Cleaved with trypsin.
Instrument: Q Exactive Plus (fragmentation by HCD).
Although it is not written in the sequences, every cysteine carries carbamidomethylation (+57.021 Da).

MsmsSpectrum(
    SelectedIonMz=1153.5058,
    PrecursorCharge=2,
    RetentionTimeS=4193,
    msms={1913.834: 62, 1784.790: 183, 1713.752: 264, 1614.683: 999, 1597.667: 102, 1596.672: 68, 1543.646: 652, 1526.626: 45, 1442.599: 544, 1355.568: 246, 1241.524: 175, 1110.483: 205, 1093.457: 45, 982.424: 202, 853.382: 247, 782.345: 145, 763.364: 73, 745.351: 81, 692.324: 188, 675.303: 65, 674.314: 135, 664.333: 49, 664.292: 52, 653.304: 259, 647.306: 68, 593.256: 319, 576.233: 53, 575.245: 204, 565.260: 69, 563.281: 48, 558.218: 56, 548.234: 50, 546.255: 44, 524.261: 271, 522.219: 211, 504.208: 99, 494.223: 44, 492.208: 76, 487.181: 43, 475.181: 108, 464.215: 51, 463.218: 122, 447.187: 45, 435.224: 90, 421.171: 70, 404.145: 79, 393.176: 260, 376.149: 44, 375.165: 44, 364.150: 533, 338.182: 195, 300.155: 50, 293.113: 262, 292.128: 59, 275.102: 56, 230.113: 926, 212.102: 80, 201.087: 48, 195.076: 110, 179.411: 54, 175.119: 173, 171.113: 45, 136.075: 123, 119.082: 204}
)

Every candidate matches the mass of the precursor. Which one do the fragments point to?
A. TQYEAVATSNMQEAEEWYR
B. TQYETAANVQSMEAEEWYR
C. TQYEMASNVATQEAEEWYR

A; TQYEAVATSNMQEAEEWYR.

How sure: 0.99
Fragment ions: immonium Y = 136.075, int(AV) = 171.113, y1 = 175.119, int(EA) = 201.087, b2-H2O = 212.102, b2 = 230.113, int(YE-H2O) = 275.102, int(QY) = 292.128, int(YE) = 293.113, int(EAV) = 300.155, y2 = 338.182, int(YEA) = 364.150, b3-H2O = 375.165, b3-NH3 = 376.149, b3 = 393.176, int(QYE) = 421.171, int(YEAV) = 463.218, int(QYEA) = 492.208, a4 = 494.223, b4-H2O = 504.208, b4 = 522.219, y3 = 524.261, a5 = 565.260, b5-H2O = 575.245, b5-NH3 = 576.233, b5 = 593.256, y4 = 653.304, a6 = 664.333, b6-H2O = 674.314, b6-NH3 = 675.303, b6 = 692.324, b7-H2O = 745.351, b7 = 763.364, y5 = 782.345, y6 = 853.382, y7 = 982.424, y8-NH3 = 1093.457, y8 = 1110.483, y9 = 1241.524, y10 = 1355.568, y11 = 1442.599, y12-NH3 = 1526.626, y12 = 1543.646, y13-H2O = 1596.672, y13-NH3 = 1597.667, y13 = 1614.683, y14 = 1713.752, y15 = 1784.790, y16 = 1913.834